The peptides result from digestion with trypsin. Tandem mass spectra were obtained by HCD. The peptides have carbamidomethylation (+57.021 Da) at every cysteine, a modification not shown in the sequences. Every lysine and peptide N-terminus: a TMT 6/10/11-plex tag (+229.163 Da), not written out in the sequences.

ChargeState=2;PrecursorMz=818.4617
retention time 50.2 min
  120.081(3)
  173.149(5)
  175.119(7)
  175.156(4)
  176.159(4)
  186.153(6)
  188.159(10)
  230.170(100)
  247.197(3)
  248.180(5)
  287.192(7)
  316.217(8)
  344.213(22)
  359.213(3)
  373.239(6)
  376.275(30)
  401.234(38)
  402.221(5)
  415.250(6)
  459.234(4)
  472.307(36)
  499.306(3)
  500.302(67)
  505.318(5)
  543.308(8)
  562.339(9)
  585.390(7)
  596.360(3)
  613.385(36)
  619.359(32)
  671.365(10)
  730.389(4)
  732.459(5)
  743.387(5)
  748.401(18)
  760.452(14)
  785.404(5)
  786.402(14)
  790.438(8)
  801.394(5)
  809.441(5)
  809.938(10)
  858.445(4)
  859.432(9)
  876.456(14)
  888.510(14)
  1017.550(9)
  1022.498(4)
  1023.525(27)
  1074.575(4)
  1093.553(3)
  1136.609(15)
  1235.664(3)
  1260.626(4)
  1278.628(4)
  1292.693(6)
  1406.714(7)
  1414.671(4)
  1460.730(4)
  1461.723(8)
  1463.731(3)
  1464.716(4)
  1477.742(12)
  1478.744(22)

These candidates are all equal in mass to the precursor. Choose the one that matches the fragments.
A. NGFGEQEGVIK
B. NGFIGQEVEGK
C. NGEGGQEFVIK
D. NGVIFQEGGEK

Answer: D

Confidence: 0.99
Assignments:
120.081,immonium F
230.170,cleaved tag
316.217,a1
344.213,b1
373.239,a2
376.275,y1
401.234,b2
472.307,a3
500.302,b3
505.318,y2
562.339,y3
585.390,a4
596.360,b4-NH3
613.385,b4
619.359,y4
730.389,y5-H2O
732.459,a5
748.401,y5
760.452,b5
809.441,p-H2O^2+
809.938,p-NH3^2+
858.445,y6-H2O
859.432,y6-NH3
876.456,y6
888.510,b6
1017.550,b7
1023.525,y7
1074.575,b8
1136.609,y8
1235.664,y9
1260.626,b10
1292.693,y10